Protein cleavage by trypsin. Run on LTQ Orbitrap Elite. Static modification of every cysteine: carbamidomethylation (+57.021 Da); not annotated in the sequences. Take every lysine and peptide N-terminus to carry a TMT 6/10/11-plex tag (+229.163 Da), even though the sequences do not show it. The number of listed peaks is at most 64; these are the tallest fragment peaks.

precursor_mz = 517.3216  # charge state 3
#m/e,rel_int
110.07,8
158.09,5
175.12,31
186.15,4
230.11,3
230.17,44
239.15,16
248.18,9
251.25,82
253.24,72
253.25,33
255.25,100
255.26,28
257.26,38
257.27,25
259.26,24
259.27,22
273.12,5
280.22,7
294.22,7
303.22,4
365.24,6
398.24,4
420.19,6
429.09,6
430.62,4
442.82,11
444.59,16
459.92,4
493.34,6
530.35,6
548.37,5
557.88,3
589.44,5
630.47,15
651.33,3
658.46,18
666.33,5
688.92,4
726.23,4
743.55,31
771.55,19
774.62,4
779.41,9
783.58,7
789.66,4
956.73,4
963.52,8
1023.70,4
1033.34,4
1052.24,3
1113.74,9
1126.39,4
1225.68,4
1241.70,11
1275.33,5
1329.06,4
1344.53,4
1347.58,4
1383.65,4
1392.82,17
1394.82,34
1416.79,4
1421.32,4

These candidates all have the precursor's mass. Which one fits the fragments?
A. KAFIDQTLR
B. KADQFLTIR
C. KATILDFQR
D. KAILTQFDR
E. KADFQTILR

Answer: D, KAILTQFDR. Matched b and y fragment ions: 4 for A, 4 for B, 5 for C, 10 for D and 4 for E.

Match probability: 99%
Ions assigned:
* 175.12 = y1
* 666.33 = y5
* 779.41 = y6
* 963.52 = y8
* 294.22 = b1++
* 658.46 = b2
* 771.55 = b3
* 442.82 = b4++
* 493.34 = b5++
* 1113.74 = b6
* 158.09 = y1-NH3
* 273.12 = y2-NH3
* 420.19 = y3-NH3
* 548.37 = b6-H2O++
* 630.47 = a2
* 743.55 = a3
* 230.17 = tag ion